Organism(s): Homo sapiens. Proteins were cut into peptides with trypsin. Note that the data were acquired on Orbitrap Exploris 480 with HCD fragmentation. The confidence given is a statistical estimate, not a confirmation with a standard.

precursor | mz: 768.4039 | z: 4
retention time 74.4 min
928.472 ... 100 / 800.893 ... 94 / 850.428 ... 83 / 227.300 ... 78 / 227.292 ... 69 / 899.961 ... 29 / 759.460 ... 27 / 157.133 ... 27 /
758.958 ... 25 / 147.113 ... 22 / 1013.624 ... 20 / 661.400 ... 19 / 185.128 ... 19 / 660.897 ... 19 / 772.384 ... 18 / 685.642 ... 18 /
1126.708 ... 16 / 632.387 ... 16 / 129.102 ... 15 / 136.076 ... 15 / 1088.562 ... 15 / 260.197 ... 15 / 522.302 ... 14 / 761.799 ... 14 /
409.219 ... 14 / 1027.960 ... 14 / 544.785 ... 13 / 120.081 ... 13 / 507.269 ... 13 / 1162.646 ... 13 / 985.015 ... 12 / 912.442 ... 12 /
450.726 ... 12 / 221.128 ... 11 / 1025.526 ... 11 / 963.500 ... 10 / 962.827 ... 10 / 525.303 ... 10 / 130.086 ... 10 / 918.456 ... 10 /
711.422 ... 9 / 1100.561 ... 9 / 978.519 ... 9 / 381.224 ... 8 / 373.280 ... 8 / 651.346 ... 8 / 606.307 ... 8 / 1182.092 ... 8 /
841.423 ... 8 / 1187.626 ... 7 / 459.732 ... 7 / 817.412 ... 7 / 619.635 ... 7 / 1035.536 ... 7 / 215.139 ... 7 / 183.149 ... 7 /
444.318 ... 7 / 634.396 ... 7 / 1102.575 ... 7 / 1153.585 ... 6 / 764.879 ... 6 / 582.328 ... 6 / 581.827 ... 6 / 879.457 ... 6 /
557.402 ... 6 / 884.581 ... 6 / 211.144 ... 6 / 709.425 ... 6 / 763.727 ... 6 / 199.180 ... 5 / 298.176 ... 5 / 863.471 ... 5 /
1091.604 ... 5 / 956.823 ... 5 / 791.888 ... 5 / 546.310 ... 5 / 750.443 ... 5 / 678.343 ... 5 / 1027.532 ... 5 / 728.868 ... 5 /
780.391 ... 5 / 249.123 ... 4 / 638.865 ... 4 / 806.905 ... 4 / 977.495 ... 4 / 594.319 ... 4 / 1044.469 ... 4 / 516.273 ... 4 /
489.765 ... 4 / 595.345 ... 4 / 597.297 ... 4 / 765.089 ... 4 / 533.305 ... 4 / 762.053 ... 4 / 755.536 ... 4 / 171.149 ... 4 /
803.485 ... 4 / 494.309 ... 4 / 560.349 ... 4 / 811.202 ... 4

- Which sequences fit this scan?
  ALPLSNLYETLGVVGSTTTQLYTDRTEK - 99%

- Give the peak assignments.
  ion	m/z
y1	147.113
y4	533.305
y7	912.442
y8	1025.526
y9	1153.585
y11^2+	678.343
y12^2+	728.868
y13^2+	772.384
y14^2+	800.893
y15^2+	850.428
y16^2+	899.961
y17^2+	928.472
y18^2+	985.015
y19^2+	1035.536
y26^3+	962.827
b2	185.128
b7	709.425
b10	1102.575
y1-H2O	129.102
y1-NH3	130.086
y4-NH3	516.273
y14-H2O^2+	791.888
y15-H2O^2+	841.423
a2	157.133
internal PLS	298.176
internal PLSNL	525.303
imm. Y	136.076

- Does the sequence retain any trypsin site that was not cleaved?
  Cleavage was missed after R25, for a total of 1.